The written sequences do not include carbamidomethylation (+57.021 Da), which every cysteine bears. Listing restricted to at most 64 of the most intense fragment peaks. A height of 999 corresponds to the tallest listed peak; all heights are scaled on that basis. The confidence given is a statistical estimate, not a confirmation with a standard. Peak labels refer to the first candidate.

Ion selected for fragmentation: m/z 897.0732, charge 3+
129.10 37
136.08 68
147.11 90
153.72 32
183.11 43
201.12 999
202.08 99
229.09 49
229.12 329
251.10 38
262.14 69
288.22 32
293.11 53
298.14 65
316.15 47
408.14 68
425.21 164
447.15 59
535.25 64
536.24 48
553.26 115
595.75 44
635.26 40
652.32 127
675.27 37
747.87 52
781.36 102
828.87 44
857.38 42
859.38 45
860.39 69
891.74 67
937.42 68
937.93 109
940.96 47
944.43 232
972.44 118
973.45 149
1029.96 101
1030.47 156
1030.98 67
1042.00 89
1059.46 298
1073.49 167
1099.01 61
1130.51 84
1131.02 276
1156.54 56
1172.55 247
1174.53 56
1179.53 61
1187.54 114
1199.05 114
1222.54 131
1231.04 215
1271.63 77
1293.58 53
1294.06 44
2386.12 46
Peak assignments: 147.11 y1, 262.14 y2, 425.21 y3, 553.26 y4, 652.32 y5, 781.36 y6, 944.43 y7, 1059.46 y8, 1172.55 y9, 1271.63 y10, 859.38 y14²⁺, 937.42 y15²⁺, 1029.96 y17²⁺, 1073.49 y18²⁺, 1130.51 y19²⁺, 1187.54 y20²⁺, 1231.04 y21²⁺, 229.12 b2, 316.15 b3, 972.44 b9, 535.25 b10²⁺, 129.10 y1-H2O, 536.24 y4-NH3, 1199.05 y21-CH4SO²⁺, 1222.54 y21-NH3²⁺, 298.14 b3-H2O, 201.12 a2, 202.08 int SN, 229.09 int NN, 293.11 int YE, 408.14 int DYE, 447.15 int PM(ox)SD, 136.08 immonium Y, 937.93 y15²⁺+i, 1030.47 y17²⁺+i
Interpretation: DLSNNSNARPM(ox)SDVIDYEVQYDK
Certainty: 0.99
Mods: oxidation on M11
Theoretical neutral mass: 2688.1973 Da
Error: +0.2 ppm
Intensity explained: 76%
Backbone bonds with an ion: 18 of 22
From protein: Structural maintenance of chromosomes protein 3 (smc-3, B2FDA8)
Location: 604-626
Species: Caenorhabditis elegans
Order not fixed by the main ion series: D1-L2, N7-A8, M11-D13

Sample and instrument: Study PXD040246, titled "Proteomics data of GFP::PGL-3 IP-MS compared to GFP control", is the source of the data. This one is from Caenorhabditis elegans. Digestion: trypsin. Fragmentation: HCD; instrument: Orbitrap Exploris 480.